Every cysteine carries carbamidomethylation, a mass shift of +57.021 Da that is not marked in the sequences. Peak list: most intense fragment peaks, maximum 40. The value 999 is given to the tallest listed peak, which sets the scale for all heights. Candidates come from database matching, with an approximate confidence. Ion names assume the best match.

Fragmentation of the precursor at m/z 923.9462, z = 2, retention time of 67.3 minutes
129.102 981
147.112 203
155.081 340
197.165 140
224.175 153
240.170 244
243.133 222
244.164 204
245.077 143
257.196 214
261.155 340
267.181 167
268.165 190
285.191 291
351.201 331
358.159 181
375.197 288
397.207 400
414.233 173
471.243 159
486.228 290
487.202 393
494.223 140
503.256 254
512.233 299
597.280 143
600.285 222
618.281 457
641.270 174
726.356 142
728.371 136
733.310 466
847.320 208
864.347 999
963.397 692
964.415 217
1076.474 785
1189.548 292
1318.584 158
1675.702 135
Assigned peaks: [(147.11, "y1"), (261.16, "y2"), (375.20, "y3"), (503.26, "y4"), (618.28, "y5"), (733.31, "y6"), (864.35, "y7"), (285.19, "b2"), (414.23, "b3"), (129.10, "y1-18"), (486.23, "y4-17"), (847.32, "y7-17"), (267.18, "b2-18"), (268.17, "b2-17"), (397.21, "b3-17"), (512.23, "b4-17"), (641.27, "b5-17"), (257.20, "a2"), (243.13, "internal LE"), (245.08, "internal ED"), (358.16, "internal LED"), (471.24, "internal DEIL"), (487.20, "internal LEDE")]
What it could be:
  [Carbamyl]-KLEDEILVMDDQNNK, 99%
Molecular formula: C76H127N21O30S
Precursor error: +0.0 ppm
Protein match: Myosin-11 (MYH11, P35749)
Location: 982-996
Measured neutral mass: 1845.878 Da

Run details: Sample source (organism): Homo sapiens. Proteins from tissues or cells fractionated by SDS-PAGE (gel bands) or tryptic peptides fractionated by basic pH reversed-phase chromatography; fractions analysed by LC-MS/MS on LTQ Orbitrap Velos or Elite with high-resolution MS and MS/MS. Sample details: clinical group: histologically normal; time: adult; material: ovary; extract: basic reversed-phase peptide fractionation; method: basic reversed-phase fractionation, LTQ Orbitrap Elite; fraction: 20. Protease: trypsin. Fragmentation: HCD.